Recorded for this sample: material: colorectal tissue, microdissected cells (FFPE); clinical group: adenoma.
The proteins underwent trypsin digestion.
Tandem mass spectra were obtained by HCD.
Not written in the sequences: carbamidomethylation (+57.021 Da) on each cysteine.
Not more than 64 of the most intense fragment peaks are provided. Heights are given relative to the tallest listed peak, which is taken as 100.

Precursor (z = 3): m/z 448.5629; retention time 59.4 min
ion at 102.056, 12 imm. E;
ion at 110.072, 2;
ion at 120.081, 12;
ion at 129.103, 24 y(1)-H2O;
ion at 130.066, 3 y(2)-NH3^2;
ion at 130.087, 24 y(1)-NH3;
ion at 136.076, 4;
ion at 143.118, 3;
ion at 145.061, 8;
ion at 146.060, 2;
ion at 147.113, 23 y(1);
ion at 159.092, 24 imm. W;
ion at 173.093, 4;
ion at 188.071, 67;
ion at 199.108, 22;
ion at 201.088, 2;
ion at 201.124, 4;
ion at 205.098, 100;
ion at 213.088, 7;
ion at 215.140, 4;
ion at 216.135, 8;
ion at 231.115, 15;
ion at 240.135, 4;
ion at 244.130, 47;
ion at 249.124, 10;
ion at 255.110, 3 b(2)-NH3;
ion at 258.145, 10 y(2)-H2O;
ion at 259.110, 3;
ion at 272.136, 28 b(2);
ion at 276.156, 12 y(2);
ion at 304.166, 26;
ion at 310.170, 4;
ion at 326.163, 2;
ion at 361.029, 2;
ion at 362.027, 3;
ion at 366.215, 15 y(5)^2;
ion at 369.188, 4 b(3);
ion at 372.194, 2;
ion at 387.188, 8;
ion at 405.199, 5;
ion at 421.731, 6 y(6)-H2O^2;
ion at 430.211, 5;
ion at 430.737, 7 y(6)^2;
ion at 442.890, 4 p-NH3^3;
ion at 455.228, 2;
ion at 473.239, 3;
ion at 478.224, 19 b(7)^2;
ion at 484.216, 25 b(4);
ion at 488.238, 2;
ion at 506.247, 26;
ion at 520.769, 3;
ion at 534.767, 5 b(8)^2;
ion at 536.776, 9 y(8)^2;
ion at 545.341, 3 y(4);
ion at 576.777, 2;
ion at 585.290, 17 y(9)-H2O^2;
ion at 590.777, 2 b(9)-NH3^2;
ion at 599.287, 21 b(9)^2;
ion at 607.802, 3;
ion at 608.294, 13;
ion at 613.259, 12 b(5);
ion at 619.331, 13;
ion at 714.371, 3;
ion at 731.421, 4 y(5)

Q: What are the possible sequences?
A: RDPDEWRLEK
Match confidence: near certain, 99%
Not ruled out: nothing close

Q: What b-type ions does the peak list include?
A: b2, b3, b4, b5, b7, b8 and b9.

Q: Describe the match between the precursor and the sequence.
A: Compared with the calculated m/z (448.5616), the error amounts to +2.9 ppm.

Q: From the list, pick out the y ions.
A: y1, y2, y4, y5, y6 and y8.